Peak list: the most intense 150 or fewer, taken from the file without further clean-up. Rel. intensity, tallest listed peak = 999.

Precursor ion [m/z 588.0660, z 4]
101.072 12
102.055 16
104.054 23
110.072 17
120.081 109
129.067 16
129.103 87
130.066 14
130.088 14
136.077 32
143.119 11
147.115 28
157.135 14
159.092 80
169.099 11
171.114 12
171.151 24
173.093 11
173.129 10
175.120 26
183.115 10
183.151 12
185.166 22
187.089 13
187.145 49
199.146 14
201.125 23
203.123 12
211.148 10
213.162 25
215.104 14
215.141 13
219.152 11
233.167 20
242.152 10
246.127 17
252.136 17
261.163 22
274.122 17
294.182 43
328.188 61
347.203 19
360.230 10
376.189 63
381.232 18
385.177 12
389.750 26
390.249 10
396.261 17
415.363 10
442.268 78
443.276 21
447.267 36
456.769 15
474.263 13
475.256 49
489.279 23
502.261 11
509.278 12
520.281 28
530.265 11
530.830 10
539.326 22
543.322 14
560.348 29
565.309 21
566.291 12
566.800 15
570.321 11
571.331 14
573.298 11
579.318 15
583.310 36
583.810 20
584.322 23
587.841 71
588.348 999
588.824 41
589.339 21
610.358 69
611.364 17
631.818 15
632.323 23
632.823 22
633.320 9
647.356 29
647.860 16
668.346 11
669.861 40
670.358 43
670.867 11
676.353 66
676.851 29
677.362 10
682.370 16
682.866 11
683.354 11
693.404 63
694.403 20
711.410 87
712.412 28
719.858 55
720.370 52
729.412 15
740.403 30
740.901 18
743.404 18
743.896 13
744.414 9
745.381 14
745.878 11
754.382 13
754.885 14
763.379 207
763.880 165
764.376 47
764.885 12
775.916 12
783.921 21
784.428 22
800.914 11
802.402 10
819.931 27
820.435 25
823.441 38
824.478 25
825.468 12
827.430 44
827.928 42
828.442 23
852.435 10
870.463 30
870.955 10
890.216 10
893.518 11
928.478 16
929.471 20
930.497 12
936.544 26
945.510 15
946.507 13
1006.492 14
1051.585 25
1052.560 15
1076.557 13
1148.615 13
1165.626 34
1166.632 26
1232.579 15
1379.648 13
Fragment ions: 102.055 = Imm-E, 120.081 = Imm-F, 129.103 = y1-H2O, 130.088 = y1-NH3, 147.115 = y1, 159.092 = Imm-W, 169.099 = int. PA, 171.151 = int. VV-CO, 173.093 = int. AT, 173.129 = int. IS-CO, 183.115 = int. IS-H2O, 187.145 = int. TI-CO, 199.146 = int. VV, 201.125 = int. IS, 211.148 = b2-NH3, 215.104 = int. VD, 215.141 = int. TI, 246.127 = int. SW-CO, 261.163 = b5-H2O++, 274.122 = int. SW, 294.182 = y2, 347.203 = b7-H2O++, 376.189 = int. DLF, 385.177 = int. DPAT, 442.268 = b4, 443.276 = b4 isotope, 447.267 = b9-H2O++, 502.261 = y4-H2O, 520.281 = y4, 539.326 = b5, 583.310 = y9++, 583.810 = y9++ isotope, 584.322 = b11-NH3++, 610.358 = b6, 611.364 = b6 isotope, 676.353 = y10++, 676.851 = y10++ isotope, 693.404 = b7-H2O, 694.403 = b7-H2O isotope, 711.410 = b7, 712.412 = b7 isotope, 719.858 = y11++, 754.382 = y12-H2O++, 754.885 = b14-H2O++, 763.379 = y12++, 763.880 = y12++ isotope, 764.376 = y12++ 2nd isotope, 819.931 = y13++, 820.435 = y13++ isotope, 823.441 = y6, 824.478 = b8, 870.463 = y14++, 893.518 = b9-H2O, 936.544 = y7, 1051.585 = y8, 1165.626 = y9, 1166.632 = y9 isotope
Best match: KVVDPATISSWNDLFRPEFK
Conf.: 99%
Other candidates: nothing close
Elemental formula: C109H165N27O31
Taxon: Nitratidesulfovibrio vulgaris
Residues the ladder does not order: K1-D4, F15-R16, P17-E18

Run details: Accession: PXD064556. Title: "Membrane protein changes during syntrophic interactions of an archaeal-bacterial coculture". Species in the dataset: Nitratidesulfovibrio vulgaris str. Hildenborough and Methanococcus maripaludis S2. Cleaved with trypsin. The measurements used Orbitrap Exploris 480 as the mass spectrometer and HCD for fragmentation.